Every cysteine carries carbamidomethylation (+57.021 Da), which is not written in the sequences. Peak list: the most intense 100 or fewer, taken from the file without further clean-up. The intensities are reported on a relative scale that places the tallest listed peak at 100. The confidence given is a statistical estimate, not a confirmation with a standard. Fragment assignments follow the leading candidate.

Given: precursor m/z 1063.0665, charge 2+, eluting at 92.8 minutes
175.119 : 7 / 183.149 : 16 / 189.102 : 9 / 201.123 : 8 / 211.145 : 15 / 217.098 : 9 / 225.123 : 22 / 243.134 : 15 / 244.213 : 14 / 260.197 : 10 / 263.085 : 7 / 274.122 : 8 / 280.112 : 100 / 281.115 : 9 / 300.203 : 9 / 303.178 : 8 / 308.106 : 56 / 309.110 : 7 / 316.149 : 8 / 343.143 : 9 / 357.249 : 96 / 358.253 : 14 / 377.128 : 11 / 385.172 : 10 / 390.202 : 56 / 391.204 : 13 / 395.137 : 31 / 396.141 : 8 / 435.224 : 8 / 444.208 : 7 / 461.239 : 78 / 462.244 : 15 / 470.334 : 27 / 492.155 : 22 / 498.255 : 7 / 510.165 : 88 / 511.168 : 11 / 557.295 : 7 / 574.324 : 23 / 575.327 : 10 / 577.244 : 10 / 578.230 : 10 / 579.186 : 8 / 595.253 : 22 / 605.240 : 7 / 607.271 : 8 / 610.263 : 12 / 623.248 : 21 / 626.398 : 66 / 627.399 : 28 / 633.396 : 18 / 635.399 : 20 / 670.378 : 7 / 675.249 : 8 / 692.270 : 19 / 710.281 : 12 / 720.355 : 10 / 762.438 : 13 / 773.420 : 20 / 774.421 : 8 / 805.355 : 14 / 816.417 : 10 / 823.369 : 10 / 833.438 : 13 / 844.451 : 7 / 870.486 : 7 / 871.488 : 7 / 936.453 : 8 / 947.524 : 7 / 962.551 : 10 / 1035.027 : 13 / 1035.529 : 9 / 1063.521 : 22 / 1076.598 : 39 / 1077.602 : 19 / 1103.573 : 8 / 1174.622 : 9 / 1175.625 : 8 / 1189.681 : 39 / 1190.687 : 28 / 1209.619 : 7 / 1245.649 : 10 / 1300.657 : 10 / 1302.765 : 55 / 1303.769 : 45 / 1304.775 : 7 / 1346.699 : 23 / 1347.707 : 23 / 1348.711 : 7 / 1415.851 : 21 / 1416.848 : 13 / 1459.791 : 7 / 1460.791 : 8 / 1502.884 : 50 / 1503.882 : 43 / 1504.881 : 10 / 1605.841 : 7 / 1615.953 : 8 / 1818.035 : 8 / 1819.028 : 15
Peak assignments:
m/z 280.112: a2
m/z 357.249: y3
m/z 510.165: b4
m/z 308.106: b2
m/z 1302.765: y11
m/z 1502.884: y13
m/z 1303.769: y11 M+1
m/z 1503.882: y13 M+1
m/z 1076.598: y9
m/z 1189.681: y10
m/z 395.137: b3
m/z 1190.687: y10 M+1
m/z 470.334: y4
m/z 225.123: internal IE-H2O
m/z 595.253: a5
m/z 492.155: b4-H2O
m/z 623.248: b5
m/z 1415.851: y12
m/z 692.270: b6-H2O
m/z 1077.602: y9 M+1
m/z 633.396: y5
m/z 183.149: internal LP-CO
m/z 243.134: internal IE
m/z 211.145: internal LP
m/z 1819.028: y16 M+1
m/z 805.355: b7-H2O
m/z 358.253: y3 M+1
m/z 762.438: y6
m/z 1416.848: y12 M+1
m/z 710.281: b6
m/z 511.168: b4 M+1
m/z 377.128: b3-H2O
m/z 823.369: b7
m/z 1504.881: y13 M+2
m/z 962.551: y8
m/z 260.197: y2
m/z 281.115: a2 M+1
m/z 1615.953: y14
m/z 1818.035: y16
m/z 201.123: internal IS
m/z 316.149: internal SDI
m/z 936.453: b8
m/z 396.141: b3 M+1
m/z 309.110: b2 M+1
m/z 1304.775: y11 M+2
m/z 444.208: internal NSIE
m/z 605.240: b5-H2O
Proposed peptide: CFSDISILINSIEYLPLK
Match probability: 99%
PTMs: only the fixed ones; Elemental formula: C98H157N21O29S; Precursor error: +0.4 ppm; Matched intensity: 60%; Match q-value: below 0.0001; Source protein: Cleavage and polyadenylation specificity factor subunit, putative (EHI_106110, C4M386); Residues: 912-929; Organism: Entamoeba histolytica; Observed mass: 2124.118 Da; Order not shown by the fragments: C1-F2, S11-I12, L17-K18

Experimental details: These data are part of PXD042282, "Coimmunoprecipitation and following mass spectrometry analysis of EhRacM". Sample source (organism): Entamoeba histolytica HM-1:IMSS. Sample conditions: strain: HM-1:IMSS; material: trophozoites; genotype: empty vector (pEhEx-HA mock); treatment: DSP crosslinking; medium: BIS medium; extract: anti-HA co-immunoprecipitation eluate. The enzyme used for digestion was trypsin. The mass spectrometer was Orbitrap Fusion Lumos.